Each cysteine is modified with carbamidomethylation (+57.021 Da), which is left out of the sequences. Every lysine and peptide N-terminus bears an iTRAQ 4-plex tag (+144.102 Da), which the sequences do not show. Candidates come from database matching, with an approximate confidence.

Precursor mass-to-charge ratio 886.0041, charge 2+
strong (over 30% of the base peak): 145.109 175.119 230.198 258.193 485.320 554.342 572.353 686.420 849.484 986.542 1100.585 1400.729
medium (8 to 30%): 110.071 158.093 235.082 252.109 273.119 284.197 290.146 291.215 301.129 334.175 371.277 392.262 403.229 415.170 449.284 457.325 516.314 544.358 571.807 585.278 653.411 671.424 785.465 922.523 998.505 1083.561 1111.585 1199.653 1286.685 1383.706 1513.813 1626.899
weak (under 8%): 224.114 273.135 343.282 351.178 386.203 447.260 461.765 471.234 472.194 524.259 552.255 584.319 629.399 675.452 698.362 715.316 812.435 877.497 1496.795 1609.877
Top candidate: LINSVNHYGLLIDR [99%]
Modified residues: only the fixed ones; Calculated mass: 1769.9910 Da; Precursor error: +1.5 ppm; Bond coverage: 13 of 13; Source protein: Cytosolic 5'-nucleotidase 1B (Nt5c1b, Q91YE9); Protein positions: 354-367
Peak annotations: 110.071 (Imm-H) | 145.109 (whole tag) | 158.093 (y1-NH3) | 175.119 (y1) | 224.114 (NH-CO internal) | 230.198 (a1) | 252.109 (NH internal) | 258.193 (b1) | 273.119 (y2-NH3) | 273.135 (HY-CO internal) | 284.197 (GLL internal) | 290.146 (y2) | 301.129 (HY internal) | 334.175 (YGL internal) | 343.282 (a2) | 351.178 (VNH internal) | 371.277 (b2) | 386.203 (y3-NH3) | 403.229 (y3) | 415.170 (NHY internal) | 447.260 (YGLL internal) | 457.325 (a3) | 461.765 (b7++) | 471.234 (HYGL internal) | 472.194 (NHYG internal) | 485.320 (b3) | 516.314 (y4) | 544.358 (a4) | 554.342 (b4-H2O) | 571.807 (b9++) | 572.353 (b4) | 629.399 (y5) | 653.411 (b5-H2O) | 671.424 (b5) | 686.420 (y6) | 785.465 (b6) | 849.484 (y7) | 877.497 (parent-NH3++) | 922.523 (b7) | 986.542 (y8) | 1083.561 (y9-NH3) | 1100.585 (y9) | 1199.653 (y10) | 1286.685 (y11) | 1383.706 (y12-NH3) | 1400.729 (y12) | 1496.795 (y13-NH3) | 1513.813 (y13)

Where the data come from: The origin of the sample is Mus musculus. Experimental condition: material: sperm; itraq mix: Cmtm4 knockout and wild type. The protein sample was treated with trypsin for digestion. Instrument | Q Exactive.